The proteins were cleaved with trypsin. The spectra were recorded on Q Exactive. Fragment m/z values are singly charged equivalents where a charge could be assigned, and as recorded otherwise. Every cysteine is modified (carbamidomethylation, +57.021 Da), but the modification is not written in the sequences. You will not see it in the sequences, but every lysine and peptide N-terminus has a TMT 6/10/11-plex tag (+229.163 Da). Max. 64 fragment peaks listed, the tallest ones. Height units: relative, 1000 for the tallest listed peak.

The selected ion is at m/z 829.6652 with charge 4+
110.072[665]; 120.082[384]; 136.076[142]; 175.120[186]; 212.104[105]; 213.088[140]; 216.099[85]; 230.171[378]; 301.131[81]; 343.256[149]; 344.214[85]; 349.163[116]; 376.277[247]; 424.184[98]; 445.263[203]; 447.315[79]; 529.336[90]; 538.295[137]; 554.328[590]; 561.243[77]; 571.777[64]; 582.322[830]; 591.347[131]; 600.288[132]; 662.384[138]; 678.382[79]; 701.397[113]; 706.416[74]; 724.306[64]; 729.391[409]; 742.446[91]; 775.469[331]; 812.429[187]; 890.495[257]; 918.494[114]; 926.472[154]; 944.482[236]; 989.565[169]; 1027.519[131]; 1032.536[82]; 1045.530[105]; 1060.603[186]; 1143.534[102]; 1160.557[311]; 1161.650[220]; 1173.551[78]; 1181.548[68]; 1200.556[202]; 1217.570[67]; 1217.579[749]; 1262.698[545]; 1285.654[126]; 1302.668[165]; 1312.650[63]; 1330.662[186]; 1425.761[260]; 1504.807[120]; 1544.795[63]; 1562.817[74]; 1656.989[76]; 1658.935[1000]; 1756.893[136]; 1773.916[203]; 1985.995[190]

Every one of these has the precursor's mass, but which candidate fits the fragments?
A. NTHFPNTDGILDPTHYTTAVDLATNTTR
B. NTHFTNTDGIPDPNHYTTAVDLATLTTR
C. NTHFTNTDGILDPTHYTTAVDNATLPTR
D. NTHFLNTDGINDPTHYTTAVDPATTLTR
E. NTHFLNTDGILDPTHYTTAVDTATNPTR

The answer is B. The number of matched b and y ions is 5 for A, 22 for B, 12 for C, 7 for D and 6 for E.

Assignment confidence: high
Fragment matches: y1 175.120 | y5 591.347 | y6 662.384 | y7 775.469 | y8 890.495 | y9 989.565 | y10 1060.603 | y11 1161.650 | y12 1262.698 | y13 1425.761 | y14 1562.817 | y16 1773.916 | y18 1985.995 | b1 344.214 | b2 445.263 | b3 582.322 | b4 729.391 | b6 944.482 | b7 1045.530 | b8 1160.557 | b9 1217.579 | b10 1330.662 | y16-NH3 1756.893 | b5-H2O 812.429 | b6-H2O 926.472 | b7-H2O 1027.519 | b8-NH3 1143.534 | b8-H2O²⁺ 571.777 | b9-NH3 1200.556 | b9-H2O²⁺ 600.288 | b10-H2O 1312.650 | a3 554.328 | a4 701.397 | a10 1302.668 | internal PN 212.104 | internal PD 213.088 | internal TN 216.099 | internal HY 301.131 | internal PNH 349.163 | internal PDPN 424.184 | internal PDPNH 561.243 | internal PDPNHY 724.306 | imm. H 110.072 | imm. F 120.082 | imm. Y 136.076 | intact tag 230.171